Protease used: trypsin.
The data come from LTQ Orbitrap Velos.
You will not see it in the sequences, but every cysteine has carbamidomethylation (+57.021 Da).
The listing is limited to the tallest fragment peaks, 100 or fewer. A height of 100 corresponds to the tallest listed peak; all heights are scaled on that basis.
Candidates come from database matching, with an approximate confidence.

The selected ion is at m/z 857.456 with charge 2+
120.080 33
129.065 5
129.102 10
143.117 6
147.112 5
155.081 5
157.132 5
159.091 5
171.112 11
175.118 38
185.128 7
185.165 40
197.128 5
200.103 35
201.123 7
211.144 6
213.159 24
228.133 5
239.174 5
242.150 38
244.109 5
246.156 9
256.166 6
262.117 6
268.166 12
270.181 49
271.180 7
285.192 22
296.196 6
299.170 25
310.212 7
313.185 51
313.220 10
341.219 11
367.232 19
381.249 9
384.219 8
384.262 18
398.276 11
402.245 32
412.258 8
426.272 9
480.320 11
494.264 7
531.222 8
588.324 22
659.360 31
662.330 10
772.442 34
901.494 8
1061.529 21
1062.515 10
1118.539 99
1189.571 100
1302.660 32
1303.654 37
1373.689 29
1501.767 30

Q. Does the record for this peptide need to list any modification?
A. Negative.

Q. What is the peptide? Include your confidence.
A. VLGAALAGCELAWGVAR
Match confidence: secure

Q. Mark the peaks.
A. internal GA at 129.065, internal LG-CO at 143.117, internal AL-CO at 157.132, immonium W at 159.091, internal LG at 171.112, y1 at 175.118, internal AL at 185.128, a2 at 185.165, internal GAA at 200.103, b2 at 213.159, internal GVA at 228.133, internal LGA at 242.150, internal WG at 244.109, y2 at 246.156, internal AAL at 256.166, b3 at 270.181, internal LGAA at 313.185, a4 at 313.220, b4 at 341.219, a5 at 384.262, y4 at 402.245, b5 at 412.258, y5 at 588.324, y6 at 659.360, y7 at 772.442, y8 at 901.494, y9 at 1061.529, y10 at 1118.539, y11 at 1189.571, y12 at 1302.660, y12 iso1 at 1303.654, y13 at 1373.689, y15 at 1501.767

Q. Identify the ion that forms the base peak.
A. At m/z 1189.571: y11, corresponding to the last 11 residues (AGCELAWGVAR), charge 1+.

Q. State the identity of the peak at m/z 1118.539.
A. You are looking at y10 at m/z 1118.539, which corresponds to the last 10 residues (GCELAWGVAR), charge 1+.